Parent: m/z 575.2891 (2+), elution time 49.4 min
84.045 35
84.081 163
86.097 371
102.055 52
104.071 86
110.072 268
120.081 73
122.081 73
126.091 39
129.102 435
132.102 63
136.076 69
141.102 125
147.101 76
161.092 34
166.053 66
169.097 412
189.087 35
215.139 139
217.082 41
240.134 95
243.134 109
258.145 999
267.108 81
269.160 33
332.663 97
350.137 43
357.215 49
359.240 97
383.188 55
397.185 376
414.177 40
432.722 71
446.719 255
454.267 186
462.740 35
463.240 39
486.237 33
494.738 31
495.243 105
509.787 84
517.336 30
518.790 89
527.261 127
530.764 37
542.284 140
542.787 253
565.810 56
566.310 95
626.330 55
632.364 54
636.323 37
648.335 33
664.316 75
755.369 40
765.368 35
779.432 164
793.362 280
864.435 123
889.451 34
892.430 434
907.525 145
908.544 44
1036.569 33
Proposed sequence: HEFLHEVPAA, almost certain
Modifications: none
Error: +1.9 ppm
Explained intensity: 58%
Cleavages seen: 8 of 9
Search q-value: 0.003
Protein match: Vacuolar protein sorting-associated protein 16 homolog (VPS16, Q9H269)
Measured neutral mass: 1148.564 Da
Annotated peaks:
imm E-18	84.045
imm L/I	86.097
imm E	102.055
imm H	110.072
imm F	120.081
internal PA-28	141.102
y2	161.092
internal PA	169.097
y3-18	240.134
y3	258.145
b2	267.108
b5^2	332.663
y4	357.215
b6^2	397.185
b3	414.177
b7^2	446.719
b8-18^2	486.237
b8^2	495.243
b4	527.261
b9^2	530.764
a5	636.323
b5	664.316
a6	765.368
b6	793.362
a7	864.435
b7	892.430

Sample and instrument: The biological source of the sample is Homo sapiens. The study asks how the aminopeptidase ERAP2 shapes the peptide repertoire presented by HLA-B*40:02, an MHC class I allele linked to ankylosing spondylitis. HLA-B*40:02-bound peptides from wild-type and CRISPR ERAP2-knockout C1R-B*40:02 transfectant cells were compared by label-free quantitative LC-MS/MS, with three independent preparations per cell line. No digest: the peptides were measured without adding a protease. Mass spectrometer: Q Exactive. Fragmentation method: HCD.